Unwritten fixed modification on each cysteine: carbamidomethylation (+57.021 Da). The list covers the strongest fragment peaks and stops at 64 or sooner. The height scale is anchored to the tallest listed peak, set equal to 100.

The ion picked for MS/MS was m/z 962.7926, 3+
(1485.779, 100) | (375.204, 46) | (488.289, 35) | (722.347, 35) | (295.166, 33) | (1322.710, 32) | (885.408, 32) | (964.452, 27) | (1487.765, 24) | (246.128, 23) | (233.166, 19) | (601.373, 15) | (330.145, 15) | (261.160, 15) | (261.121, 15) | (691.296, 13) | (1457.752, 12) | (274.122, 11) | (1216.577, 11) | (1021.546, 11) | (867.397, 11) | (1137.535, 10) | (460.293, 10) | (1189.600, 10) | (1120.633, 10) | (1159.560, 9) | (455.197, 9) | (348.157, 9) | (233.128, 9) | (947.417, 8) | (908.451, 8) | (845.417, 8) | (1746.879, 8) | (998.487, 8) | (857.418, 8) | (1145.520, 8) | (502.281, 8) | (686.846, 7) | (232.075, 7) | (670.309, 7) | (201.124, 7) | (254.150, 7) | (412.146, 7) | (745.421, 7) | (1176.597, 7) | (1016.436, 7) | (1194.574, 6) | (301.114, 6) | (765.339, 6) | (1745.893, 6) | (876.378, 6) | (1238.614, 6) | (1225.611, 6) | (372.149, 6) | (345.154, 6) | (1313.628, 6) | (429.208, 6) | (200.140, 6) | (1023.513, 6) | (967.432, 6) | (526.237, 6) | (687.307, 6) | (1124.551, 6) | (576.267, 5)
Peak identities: 1485.779 = b13+, 375.204 = b3+, 488.289 = b4+, 295.166 = y2+, 1322.710 = b12+, 246.128 = internal CL-CO, 233.166 = a2+, 601.373 = b5+, 330.145 = internal PYS-H2O, 261.160 = b2+, 691.296 = internal PYSVED, 274.122 = internal CL, 460.293 = a4+, 455.197 = y3+, 348.157 = internal PYS, 908.451 = b16-NH3++, 232.075 = internal AC, 301.114 = internal DGQ, 1745.893 = b15+, 372.149 = internal DGQA, 526.237 = y4+, 576.267 = internal PYSVE
Peptide candidates:
- IFNLLPVHSVSDYPYSVEDGQACLY [very likely, 90%]
Modified residues: only the fixed ones
Chemical formula: C132H192N30O41S
Monoisotopic mass: 2885.3582 Da
Matched intensity: 51%
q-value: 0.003
Organism: Danio rerio
Termini: one end was not made by the enzyme
Stretches of unproven order: I1-F2, P6-D12, P14-Y15, S16-Q21, L24-Y25

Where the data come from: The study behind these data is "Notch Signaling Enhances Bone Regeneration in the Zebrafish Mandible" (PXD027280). Species of origin: Danio rerio. The study asks how Notch signaling affects bone regeneration after mandibular injury in zebrafish, using pharmacological Notch inhibition and conditional transgenic Notch stimulation. Proteomics of the regenerating mandible tissue was used to examine how Notch shapes the metabolic landscape of the callus. Homogenized mandible tissue protein (200 µg) digested by FASP with LysC and trypsin, C18 desalted; nanoUPLC 180 min reversed-phase gradient on Q Exactive HF, positive ESI, Top15 data-dependent HCD. Sample conditions: material: regenerating mandible tissue. Enzymatic digestion was performed using trypsin. Source instrument: Q Exactive HF. Fragment peaks have been charge-reduced to 1+ wherever their charge could be determined.